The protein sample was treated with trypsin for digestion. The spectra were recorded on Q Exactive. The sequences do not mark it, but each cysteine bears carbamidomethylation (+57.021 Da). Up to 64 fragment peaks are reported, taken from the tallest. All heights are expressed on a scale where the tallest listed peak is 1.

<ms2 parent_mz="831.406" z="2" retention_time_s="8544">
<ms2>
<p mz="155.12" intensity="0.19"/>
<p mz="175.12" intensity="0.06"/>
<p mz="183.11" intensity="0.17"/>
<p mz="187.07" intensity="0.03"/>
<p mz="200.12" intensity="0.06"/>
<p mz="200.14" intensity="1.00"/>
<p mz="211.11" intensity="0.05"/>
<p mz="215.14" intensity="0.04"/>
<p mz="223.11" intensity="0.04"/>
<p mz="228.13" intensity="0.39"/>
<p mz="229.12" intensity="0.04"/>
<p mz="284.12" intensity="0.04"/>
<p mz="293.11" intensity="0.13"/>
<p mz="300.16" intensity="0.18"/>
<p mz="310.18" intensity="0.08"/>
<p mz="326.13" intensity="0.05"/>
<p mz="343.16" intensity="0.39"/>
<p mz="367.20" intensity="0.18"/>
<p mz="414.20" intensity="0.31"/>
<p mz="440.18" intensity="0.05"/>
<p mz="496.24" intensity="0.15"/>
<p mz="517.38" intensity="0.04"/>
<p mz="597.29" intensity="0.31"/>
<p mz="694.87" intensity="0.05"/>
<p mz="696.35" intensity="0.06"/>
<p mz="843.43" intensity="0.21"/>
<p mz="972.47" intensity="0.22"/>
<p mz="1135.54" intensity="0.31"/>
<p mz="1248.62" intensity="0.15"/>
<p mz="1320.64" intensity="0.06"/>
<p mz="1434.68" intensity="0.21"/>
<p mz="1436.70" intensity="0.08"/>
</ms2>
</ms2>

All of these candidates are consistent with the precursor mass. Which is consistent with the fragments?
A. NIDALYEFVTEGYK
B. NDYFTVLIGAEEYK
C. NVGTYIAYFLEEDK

Select A (NIDALYEFVTEGYK).

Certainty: confident, 99%
Fragment annotation:
200.14 → a2+
343.16 → b3+
228.13 → b2+
414.20 → b4+
1135.54 → y9+
597.29 → y5+
972.47 → y8+
843.43 → y7+
1434.68 → y12+
367.20 → y3+
300.16 → internal-IDA
1248.62 → y10+
496.24 → y4+
293.11 → internal-YE
310.18 → y2+
696.35 → y6+
211.11 → b2-NH3+
326.13 → b3-NH3+
229.12 → internal-ID
187.07 → internal-DA